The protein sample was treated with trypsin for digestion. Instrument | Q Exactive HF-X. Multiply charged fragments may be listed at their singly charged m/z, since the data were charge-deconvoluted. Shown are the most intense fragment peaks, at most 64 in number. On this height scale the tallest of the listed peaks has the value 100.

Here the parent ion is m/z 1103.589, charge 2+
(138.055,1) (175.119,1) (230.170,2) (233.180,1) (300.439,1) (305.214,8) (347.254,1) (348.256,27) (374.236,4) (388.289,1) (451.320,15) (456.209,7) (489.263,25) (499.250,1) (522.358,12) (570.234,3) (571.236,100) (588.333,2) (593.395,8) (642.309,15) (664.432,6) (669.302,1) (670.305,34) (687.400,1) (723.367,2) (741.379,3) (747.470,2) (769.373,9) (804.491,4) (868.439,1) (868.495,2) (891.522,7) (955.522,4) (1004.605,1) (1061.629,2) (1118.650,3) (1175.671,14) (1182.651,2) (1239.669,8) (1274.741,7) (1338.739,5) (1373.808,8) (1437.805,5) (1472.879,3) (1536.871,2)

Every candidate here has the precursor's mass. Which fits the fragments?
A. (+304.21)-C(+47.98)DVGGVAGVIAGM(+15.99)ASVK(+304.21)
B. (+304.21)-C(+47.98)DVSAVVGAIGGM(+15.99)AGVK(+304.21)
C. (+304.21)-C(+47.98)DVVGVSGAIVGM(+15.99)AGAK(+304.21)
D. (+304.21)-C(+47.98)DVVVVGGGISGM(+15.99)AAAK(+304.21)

D ((+304.21)-C(+47.98)DVVVVGGGISGM(+15.99)AAAK(+304.21)).

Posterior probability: 0.90
Ions assigned: intact tag at 305.214, y1 at 451.320, b1 at 456.209, y2 at 522.358, b2 at 571.236, y3 at 593.395, a3 at 642.309, y4 at 664.432, b3 at 670.305, a4 at 741.379, y5-CH4SO at 747.470, b4 at 769.373, y6-CH4SO at 804.491, b5 at 868.439, y6 at 868.495, y7-CH4SO at 891.522, y7 at 955.522, y8-CH4SO at 1004.605, y9-CH4SO at 1061.629, y10-CH4SO at 1118.650, y11-CH4SO at 1175.671, y10 at 1182.651, y11 at 1239.669, y12-CH4SO at 1274.741, y12 at 1338.739, y13-CH4SO at 1373.808, y13 at 1437.805, y14-CH4SO at 1472.879, y14 at 1536.871